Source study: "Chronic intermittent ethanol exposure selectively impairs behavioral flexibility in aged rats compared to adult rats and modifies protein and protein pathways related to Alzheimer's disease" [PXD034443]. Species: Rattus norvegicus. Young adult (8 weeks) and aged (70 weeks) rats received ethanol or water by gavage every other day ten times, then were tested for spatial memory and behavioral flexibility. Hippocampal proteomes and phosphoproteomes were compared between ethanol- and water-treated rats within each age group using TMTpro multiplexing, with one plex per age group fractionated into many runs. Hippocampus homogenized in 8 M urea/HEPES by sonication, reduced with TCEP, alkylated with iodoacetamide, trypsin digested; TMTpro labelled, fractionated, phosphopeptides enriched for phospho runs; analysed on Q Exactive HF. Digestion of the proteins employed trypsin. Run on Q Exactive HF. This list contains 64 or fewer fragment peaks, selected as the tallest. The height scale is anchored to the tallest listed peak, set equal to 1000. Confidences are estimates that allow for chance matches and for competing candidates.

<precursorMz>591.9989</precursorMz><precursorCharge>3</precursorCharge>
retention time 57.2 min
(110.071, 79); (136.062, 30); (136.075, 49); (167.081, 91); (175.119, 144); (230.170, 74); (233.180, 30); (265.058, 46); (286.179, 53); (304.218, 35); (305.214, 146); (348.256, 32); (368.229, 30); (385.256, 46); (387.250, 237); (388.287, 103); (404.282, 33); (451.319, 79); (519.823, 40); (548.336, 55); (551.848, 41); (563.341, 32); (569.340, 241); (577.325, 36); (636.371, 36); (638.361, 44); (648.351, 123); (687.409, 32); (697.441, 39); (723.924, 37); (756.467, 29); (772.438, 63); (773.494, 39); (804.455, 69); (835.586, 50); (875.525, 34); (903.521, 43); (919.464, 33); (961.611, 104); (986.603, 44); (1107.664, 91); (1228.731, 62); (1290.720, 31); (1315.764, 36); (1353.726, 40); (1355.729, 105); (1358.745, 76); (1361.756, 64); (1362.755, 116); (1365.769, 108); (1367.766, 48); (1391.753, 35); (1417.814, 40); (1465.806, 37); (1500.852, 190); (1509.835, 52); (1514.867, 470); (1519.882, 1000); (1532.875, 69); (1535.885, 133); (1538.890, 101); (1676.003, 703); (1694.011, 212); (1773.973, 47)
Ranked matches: {"[TMTpro]-SANLGGVPS[Phospho]K[TMTpro]R": "85%"}
PTMs: a TMTpro tag on the N-terminus, phosphorylation on S9 and a TMTpro tag on K10
Theoretical neutral mass: 1772.9795 Da
Share of listed intensity explained: 13%
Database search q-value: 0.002
Source protein: Thioredoxin reductase-like selenoprotein T (Selenot, Q1H5H1)
Position in protein: 20-30
Peptide ends: one end was not made by the enzyme
Order not shown by the fragments: S1-N3, L4-G6, P8-S9
Assignments:
ion	m/z
y1	175.119
y2^2+	304.218
tag ion	305.214
y4-H3PO4^2+	387.250
b3	577.325
y4-H3PO4	773.494
b6	804.455
a7	875.525
b7	903.521
y7-H3PO4	986.603